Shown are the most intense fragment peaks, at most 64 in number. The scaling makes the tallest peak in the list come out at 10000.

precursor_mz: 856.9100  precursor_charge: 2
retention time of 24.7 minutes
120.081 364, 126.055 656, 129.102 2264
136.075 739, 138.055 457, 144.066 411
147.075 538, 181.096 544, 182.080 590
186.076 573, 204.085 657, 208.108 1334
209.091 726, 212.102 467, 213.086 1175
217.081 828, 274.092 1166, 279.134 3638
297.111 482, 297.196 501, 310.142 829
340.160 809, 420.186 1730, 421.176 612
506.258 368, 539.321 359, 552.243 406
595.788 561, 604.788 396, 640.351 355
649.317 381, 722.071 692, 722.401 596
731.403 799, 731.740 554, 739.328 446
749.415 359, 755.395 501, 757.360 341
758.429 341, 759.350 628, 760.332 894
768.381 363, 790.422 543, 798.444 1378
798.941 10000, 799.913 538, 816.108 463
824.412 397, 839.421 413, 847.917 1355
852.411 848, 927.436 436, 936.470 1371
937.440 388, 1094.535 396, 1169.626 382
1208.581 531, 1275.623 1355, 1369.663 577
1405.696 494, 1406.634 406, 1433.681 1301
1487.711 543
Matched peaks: imm(Y) (136.075) | y1 (182.080) | b2-H2O (208.108) | b2-NH3 (209.091) | y2 (297.111) | int. PAK (297.196) | int. PPD (310.142) | int. PNQ (340.160) | b4-H2O (420.186) | b4-NH3 (421.176) | int. PAKIE (539.321) | int. PDPNQ (552.243) | b14-H2O++ (757.360) | b7-H2O (759.350) | b7-NH3 (760.332) | y6 (768.381) | y7 (839.421) | parent-H2O++ (847.917) | b9-H2O (927.436) | y8 (936.470) | y11 (1275.623) | y13 (1487.711)
Call: QPPDPNQPAKIETDY
Probability correct: 99%
Chemical formula: C75H113N19O27; Calculated monoisotopic mass: 1711.8053 Da; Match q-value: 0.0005; Taxon: Homo sapiens; Residues whose order the peaks leave open: Q1-P2, P3-D4, P5-Q7, K10-T13

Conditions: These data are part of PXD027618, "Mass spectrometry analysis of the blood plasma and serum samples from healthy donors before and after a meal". The sample was sourced from Homo sapiens. Recorded for this sample: material: blood serum; clinical group: healthy; extract: endogenous peptides (below 10 kDa ultrafiltrate, C18 desalted). No protease was used to prepare these peptides. The mass spectrometer was Q Exactive HF.